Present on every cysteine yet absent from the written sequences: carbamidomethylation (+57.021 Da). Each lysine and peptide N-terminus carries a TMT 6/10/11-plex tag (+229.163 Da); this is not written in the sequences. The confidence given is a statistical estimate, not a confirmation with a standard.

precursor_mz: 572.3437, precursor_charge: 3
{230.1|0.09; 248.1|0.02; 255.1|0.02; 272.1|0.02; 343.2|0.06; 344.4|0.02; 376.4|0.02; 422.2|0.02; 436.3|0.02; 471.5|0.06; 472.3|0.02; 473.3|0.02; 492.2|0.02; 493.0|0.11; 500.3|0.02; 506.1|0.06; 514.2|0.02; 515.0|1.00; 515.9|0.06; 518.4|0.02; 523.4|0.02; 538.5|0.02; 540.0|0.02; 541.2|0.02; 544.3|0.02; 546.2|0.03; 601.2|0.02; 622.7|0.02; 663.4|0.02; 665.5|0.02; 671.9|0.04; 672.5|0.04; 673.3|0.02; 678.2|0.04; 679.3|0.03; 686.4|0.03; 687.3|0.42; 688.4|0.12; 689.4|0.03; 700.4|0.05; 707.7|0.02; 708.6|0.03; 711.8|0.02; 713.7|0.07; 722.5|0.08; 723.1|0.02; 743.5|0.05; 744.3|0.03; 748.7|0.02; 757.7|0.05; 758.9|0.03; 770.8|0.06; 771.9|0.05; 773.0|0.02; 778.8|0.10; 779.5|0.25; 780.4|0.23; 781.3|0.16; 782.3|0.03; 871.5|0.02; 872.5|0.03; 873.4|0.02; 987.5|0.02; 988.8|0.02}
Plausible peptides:
* LQTDGQLKTPR (confidence 99%)
PTMs: only the fixed ones; Intensity explained: 43%; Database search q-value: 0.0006; Order not fixed by the main ion series: Q2-D4, G5-Q6, P10-R11
Matched peaks: 515.0 is y7²⁺, 343.2 is b1, 872.5 is b6, 493.0 is b7²⁺, 671.9 is b8²⁺, 722.5 is b9²⁺, 544.3 is a3, 687.3 is b4 or y10²⁺, 873.4 is b6 13C

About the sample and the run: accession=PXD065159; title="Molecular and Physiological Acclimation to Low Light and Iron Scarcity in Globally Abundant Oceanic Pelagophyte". The sample was taken from Pelagomonas calceolata. Sample conditions: strain: CCMP1756; material: cells; medium: Aquil synthetic seawater; mixed conditions: iron replete, deplete and resupply at high and low light, day and night, plus pooled reference; fraction: 4. Cleaved with trypsin. Peptides were fragmented with CID and the spectra were recorded on LTQ Orbitrap Velos. The fragment scans are low resolution (about ±0.5 m/z).